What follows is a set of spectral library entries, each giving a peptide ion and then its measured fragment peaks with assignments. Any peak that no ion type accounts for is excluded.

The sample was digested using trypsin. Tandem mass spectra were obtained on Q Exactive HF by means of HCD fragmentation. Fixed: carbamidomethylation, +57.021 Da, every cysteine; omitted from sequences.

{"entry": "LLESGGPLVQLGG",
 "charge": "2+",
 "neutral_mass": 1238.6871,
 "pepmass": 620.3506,
 "mz_values": [86.097,101.072,133.061,143.118,171.113,183.149,199.181,211.144,214.155,217.082,227.176,228.135,242.150,246.145,268.166,310.213,325.188,341.219,374.204,438.273,557.293,636.336,654.348,739.437,749.421,767.430,848.491,866.503,994.562],
 "intensity_values": [100,22,36,3,19,7,41,8,10,4,21,20,10,23,4,4,3,4,5,8,8,4,9,5,8,26,5,10,6],
 "annotation": ["immonium L/I","immonium Q","y2","int. LG-CO","int. LG","int. PL-CO","a2","int. PL","int. QL-CO","int. ES","b2","y3-H2O","int. QL","y3","int. GPL","int. PLV","int. GGPL","int. LVQ","y4","int. PLVQ","b6","b7-H2O","b7","a8","b8-H2O","b8","b9-H2O","b9","b10"]}
Est. probability: 99%

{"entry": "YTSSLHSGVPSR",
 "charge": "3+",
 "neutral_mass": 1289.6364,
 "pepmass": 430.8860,
 "mz_values": [110.072,136.076,161.092,171.077,175.119,180.105,189.088,223.156,225.099,237.124,247.108,251.151,258.109,265.119,276.120,338.183,342.178,359.205,361.191,370.197,381.189,417.734,425.215,426.740,458.274,461.249,470.256,498.272,504.766,513.771,515.295,555.290,564.295,584.317,602.327,721.376,739.386,852.472,939.499],
 "intensity_values": [45,100,2,2,8,2,2,2,4,17,2,4,6,4,2,2,8,16,13,21,2,2,3,2,2,2,3,2,5,8,15,3,6,2,41,2,16,2,2],
 "annotation": ["immonium H","immonium Y","int. TS-CO","int. TS-H2O","y1","y3++","int. TS","int. LH-CO","int. HS","a2","b2-H2O","int. LH","int. TSS-H2O","b2","int. TSS","int. SLH","y3-NH3","y3","y7-H2O++","y7++","int. HSGV","y8-H2O++","precursor-NH3+++","y8++","y4","y9-H2O++","y9++","y5-NH3","y10-H2O++","y10++","y5","y11-H2O++","y11++","y6-H2O","y6","y7-H2O","y7","y8","y9"]}
Est. probability: 99%